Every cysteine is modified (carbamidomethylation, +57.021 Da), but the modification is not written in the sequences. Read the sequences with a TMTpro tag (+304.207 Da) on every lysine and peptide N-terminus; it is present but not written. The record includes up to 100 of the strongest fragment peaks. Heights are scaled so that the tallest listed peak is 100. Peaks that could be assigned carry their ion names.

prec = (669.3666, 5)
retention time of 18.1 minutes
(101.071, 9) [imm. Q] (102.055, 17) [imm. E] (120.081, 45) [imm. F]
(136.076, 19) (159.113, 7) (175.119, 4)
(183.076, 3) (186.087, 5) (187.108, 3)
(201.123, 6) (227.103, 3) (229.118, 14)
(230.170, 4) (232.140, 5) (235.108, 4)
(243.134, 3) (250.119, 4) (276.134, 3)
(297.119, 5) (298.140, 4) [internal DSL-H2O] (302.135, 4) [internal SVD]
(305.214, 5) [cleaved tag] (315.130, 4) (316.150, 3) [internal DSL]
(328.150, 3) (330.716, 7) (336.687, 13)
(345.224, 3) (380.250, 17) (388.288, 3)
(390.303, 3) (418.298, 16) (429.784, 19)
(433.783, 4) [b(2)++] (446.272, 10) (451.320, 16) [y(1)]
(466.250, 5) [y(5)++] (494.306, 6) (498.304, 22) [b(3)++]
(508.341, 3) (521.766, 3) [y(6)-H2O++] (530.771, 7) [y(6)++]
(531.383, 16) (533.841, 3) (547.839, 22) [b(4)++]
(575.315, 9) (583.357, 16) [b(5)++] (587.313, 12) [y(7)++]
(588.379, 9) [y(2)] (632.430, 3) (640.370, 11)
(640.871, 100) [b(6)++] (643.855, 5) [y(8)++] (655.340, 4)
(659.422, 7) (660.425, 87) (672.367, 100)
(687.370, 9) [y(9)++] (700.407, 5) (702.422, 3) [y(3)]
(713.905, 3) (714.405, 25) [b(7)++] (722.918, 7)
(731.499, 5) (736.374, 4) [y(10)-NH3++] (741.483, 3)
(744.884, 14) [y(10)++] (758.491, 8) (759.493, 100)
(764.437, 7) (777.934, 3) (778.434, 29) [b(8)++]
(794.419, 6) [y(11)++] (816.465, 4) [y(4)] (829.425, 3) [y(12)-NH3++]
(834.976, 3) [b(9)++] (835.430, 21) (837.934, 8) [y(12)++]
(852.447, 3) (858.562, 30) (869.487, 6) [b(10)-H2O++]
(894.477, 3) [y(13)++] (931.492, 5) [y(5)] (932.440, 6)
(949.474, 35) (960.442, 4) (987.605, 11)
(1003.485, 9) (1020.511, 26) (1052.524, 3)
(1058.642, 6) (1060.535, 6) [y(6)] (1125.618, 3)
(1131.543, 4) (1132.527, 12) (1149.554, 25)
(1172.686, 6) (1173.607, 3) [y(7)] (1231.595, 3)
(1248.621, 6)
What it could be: {"KEEVADFQLSVDSLLEDNNHK": 0.99}
Modified residues: only the fixed ones | Calculated monoisotopic mass: 3341.7925 Da | Precursor error: +1.2 ppm | Share of listed intensity explained: 35% | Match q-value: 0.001 | From protein: Probable arginine--tRNA ligase, mitochondrial (Rars2, Q3U186) | Position in protein: 36-56 | Organism: Mus musculus | Measured neutral mass: 3341.797 Da | Residues the ladder does not order: K1-E2

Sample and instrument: The sample material stems from Mus musculus. Conditions of this sample: material: hematopoietic progenitor cells; extract: total proteome; mixed genotypes: Csnk1a1 wild type, heterozygous floxed, haploinsufficient, E98V mutant; fraction: 28. Digestion was done with trypsin. Measured on Orbitrap Exploris 480 (HCD).